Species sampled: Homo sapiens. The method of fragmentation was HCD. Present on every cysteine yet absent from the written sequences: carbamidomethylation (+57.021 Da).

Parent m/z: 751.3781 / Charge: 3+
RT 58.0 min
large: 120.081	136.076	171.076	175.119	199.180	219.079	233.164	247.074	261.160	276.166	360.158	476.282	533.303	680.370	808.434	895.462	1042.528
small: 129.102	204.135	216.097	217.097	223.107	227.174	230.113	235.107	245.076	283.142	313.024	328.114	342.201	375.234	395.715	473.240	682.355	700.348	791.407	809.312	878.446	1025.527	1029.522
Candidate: LLDETQIFSYFSQFGTVTR
Conf.: secure, 99%
Mods: none
Formula: C104H154N24O32
Theoretical neutral mass: 2251.1161 Da
Error: -1.6 ppm
Bonds covered: 12 of 18
Protein's organism: Homo sapiens
Order not fixed by the main ion series: E4-Q6, I7-Y10
Ions assigned:
immonium F: 120.081
immonium Y: 136.076
y1: 175.119
a2: 199.180
int. SQ: 216.097
int. FS-H2O: 217.097
b2: 227.174
int. TQ: 230.113
int. IF-CO: 233.164
int. FS: 235.107
int. DE: 245.076
int. IF: 261.160
y2: 276.166
b3: 342.201
y3: 375.234
y7-H2O++: 395.715
y4: 476.282
y5: 533.303
y6: 680.370
b6: 700.348
y7-NH3: 791.407
y7: 808.434
y8: 895.462
b9-H2O: 1029.522
y9: 1042.528